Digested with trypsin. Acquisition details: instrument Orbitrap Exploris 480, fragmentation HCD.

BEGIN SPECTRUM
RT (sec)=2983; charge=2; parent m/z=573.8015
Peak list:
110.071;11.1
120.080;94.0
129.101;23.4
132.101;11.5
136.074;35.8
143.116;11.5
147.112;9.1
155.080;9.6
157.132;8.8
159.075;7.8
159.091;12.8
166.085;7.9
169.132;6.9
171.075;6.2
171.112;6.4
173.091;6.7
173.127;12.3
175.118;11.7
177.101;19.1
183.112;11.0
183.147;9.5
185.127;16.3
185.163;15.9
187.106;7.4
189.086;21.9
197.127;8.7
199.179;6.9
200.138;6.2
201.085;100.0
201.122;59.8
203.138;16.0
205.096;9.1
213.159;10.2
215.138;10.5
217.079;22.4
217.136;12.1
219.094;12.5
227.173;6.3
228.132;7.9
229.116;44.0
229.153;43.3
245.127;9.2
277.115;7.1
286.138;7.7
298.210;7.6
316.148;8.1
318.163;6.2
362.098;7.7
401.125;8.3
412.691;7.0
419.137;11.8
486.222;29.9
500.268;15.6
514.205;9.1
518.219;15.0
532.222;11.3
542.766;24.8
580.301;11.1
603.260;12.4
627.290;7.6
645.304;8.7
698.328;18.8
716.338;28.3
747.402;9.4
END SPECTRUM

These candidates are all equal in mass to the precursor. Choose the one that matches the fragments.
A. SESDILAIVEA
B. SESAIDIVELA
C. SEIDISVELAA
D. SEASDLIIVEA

A; SESDILAIVEA. Ion types: b and y; matched: 7 for A, 4 for B, 2 for C and 5 for D.

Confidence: 0.99
Ions assigned: 189.086 a2, 201.085 y2-H2O, 217.079 b2, 219.094 y2, 298.210 internal-ILA, 316.148 internal-SDI, 318.163 y3, 401.125 b4-H2O, 419.137 b4, 514.205 b5-H2O, 532.222 b5, 627.290 b6-H2O, 645.304 b6, 698.328 b7-H2O, 716.338 b7